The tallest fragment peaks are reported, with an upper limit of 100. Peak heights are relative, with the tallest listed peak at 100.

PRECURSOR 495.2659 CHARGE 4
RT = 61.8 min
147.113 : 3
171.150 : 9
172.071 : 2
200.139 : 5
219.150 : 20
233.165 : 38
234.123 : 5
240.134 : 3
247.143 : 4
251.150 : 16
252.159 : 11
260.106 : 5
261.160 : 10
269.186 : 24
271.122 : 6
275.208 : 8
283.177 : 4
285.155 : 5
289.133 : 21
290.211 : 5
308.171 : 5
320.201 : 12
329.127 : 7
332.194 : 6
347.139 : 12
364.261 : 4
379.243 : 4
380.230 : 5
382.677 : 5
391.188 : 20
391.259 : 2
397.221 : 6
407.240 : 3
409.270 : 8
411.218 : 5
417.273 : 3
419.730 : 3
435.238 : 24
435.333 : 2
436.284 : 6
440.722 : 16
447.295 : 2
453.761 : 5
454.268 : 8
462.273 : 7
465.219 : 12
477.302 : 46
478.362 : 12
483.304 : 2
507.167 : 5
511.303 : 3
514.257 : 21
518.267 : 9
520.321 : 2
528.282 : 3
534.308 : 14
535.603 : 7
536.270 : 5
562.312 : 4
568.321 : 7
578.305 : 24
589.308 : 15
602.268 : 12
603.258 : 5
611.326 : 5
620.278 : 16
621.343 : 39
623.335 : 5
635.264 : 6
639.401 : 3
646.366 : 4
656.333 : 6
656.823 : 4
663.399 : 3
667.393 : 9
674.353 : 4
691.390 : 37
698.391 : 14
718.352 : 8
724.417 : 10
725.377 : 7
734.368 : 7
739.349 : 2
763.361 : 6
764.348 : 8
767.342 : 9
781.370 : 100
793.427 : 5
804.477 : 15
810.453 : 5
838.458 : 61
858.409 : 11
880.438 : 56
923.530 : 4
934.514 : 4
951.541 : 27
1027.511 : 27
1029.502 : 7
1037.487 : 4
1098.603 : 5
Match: FLLHGVGNIFVC(cam)SVC(cam)KK
Match probability: 99%
Other contenders: none
Chemical formula: C90H144N24O22S2; Mass error: +0.8 ppm; Share of listed intensity explained: 58%; Bonds covered: 15 of 16; Species: Homo sapiens; Neutral mass: 1977.034 Da
Assigned peaks: 147.11 is y1, 172.07 is int(GN), 219.15 is int(FV-CO), 233.17 is a2, 247.14 is int(FV), 251.15 is int(LH), 260.11 is int(VC(cam)), 261.16 is b2, 275.21 is y2, 285.16 is int(GNI), 289.13 is int(C(cam)K), 308.17 is int(LHG), 329.13 is int(VC(cam)S-H2O), 347.14 is int(VC(cam)S), 382.68 is y6-NH3++, 391.19 is y6++, 407.24 is int(LHGV), 411.22 is b8-NH3++, 419.73 is b8++, 435.24 is y3, 440.72 is y7++, 483.30 is a4, 507.17 is int(C(cam)SVC(cam)), 511.30 is b4, 514.26 is y8++, 534.31 is y4, 535.60 is y14+++, 568.32 is b5, 621.34 is y5, 639.40 is a6, 656.33 is y11++, 667.39 is b6, 724.42 is b7, 725.38 is y13-H2O++, 763.36 is y6-H2O, 764.35 is y6-NH3, 781.37 is y6, 838.46 is b8, 880.44 is y7, 934.51 is b9-NH3, 951.54 is b9, 1027.51 is y8, 1098.60 is b10

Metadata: Source organism: Homo sapiens. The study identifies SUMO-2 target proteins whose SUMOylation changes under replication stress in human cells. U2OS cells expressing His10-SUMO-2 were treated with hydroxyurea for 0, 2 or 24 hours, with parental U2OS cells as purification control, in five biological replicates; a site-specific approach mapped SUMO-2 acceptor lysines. Conditions of this sample: strain: U2OS; treatment: hydroxyurea; time: 24 h; extract: His10-SUMO-2 conjugate purification (denaturing). Proteins were proteolysed with trypsin. Fragmentation was done with HCD.